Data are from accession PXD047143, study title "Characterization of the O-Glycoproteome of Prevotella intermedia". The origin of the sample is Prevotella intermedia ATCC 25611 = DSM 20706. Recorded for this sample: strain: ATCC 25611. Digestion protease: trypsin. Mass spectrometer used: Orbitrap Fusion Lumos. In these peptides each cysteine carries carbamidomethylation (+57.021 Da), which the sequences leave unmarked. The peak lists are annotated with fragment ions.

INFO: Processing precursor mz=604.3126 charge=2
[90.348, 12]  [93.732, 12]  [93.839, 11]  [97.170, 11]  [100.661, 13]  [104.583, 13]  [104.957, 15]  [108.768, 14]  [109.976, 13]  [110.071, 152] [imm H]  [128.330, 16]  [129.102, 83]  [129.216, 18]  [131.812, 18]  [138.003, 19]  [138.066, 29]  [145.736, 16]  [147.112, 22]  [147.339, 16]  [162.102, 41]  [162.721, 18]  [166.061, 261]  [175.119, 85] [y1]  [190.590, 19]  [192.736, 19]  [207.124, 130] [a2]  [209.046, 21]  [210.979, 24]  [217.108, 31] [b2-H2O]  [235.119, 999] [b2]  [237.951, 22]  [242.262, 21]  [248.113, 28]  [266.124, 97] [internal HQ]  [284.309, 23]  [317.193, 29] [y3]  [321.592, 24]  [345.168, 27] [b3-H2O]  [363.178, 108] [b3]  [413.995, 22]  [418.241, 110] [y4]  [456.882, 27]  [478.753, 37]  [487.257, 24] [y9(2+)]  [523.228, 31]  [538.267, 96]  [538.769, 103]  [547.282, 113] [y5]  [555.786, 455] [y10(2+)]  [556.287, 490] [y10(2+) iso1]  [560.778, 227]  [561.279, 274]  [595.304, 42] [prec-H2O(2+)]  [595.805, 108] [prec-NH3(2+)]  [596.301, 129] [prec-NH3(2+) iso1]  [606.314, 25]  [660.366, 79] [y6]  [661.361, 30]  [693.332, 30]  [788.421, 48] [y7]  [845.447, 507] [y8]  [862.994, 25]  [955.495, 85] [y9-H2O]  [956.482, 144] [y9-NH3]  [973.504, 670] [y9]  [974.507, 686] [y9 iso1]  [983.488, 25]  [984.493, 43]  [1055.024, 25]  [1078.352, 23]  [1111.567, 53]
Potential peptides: {"PHQGQIETAAR": 0.99}
Mods: none | Calculated mass: 1206.6105 Da | Cleavages seen: 9 of 10 | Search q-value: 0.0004 | Neutral mass: 1206.611 Da | Order taken from the database: none